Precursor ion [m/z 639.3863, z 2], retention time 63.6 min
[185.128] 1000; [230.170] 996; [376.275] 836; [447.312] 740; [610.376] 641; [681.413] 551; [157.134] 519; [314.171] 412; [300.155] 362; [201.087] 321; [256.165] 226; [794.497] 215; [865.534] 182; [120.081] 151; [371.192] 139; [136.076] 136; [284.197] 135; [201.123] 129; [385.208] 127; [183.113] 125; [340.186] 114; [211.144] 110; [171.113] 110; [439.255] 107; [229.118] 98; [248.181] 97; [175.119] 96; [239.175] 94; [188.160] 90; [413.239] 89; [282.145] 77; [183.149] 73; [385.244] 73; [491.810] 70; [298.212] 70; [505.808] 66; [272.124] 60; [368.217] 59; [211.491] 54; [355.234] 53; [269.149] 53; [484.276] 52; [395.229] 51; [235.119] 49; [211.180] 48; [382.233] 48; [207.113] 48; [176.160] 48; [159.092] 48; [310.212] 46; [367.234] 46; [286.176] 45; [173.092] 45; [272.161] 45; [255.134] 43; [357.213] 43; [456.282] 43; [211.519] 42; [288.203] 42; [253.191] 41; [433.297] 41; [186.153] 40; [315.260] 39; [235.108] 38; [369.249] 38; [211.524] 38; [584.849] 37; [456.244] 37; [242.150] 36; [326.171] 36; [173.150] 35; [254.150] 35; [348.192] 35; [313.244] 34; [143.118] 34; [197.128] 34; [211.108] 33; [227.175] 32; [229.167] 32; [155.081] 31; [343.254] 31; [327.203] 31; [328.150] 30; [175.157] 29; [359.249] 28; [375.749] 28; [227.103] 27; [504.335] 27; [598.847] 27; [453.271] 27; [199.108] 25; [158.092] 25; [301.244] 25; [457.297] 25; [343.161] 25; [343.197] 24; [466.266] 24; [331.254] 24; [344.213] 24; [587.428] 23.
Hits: {"LAEVALAYAK[TMT6plex]": "99%"}
Formula: C57[13C]4H101N12[15N]O16; Calculated mass: 1276.7594 Da; Precursor mass error: -1.0 ppm; Explained intensity: 72%; Organism: Mus musculus; Measured neutral mass: 1276.758 Da; Order not shown by the fragments: L1-A2
Peak labels:
- y1, 376.275
- y2, 447.312
- y3, 610.376
- y4, 681.413
- y5, 794.497
- y6, 865.534
- b2, 185.128
- b3, 314.171
- b4, 413.239
- b5, 484.276
- y1-NH3, 359.249
- b4-H2O, 395.229
- b5-H2O, 466.266
- a2, 157.134
- a3, 286.176
- a4, 385.244
- a5, 456.282
- internal-VA-CO, 143.118
- internal-VA, 171.113
- internal-AE-CO, 173.092
- internal-AE, 201.087
- internal-EV-CO, 201.123
- internal-AY-CO, 207.113
- internal-EV-H2O, 211.108
- internal-EV, 229.118
- internal-AY, 235.108
- internal-ALA, 256.165
- internal-AEV-H2O, 282.145
- internal-VAL, 284.197
- internal-AEV, 300.155
- internal-LAY, 348.192
- internal-VALA, 355.234
- internal-AEVA, 371.192
- immonium Y, 136.076
- whole tag, 230.170

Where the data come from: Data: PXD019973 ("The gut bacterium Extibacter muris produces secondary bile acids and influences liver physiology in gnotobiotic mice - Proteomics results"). Sample from Mus musculus. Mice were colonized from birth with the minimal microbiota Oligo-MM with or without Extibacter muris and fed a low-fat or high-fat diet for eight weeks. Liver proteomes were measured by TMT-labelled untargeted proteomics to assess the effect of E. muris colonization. Sample conditions: material: liver. Proteolytic enzyme: trypsin. What were the spectra measured on? Q Exactive HF.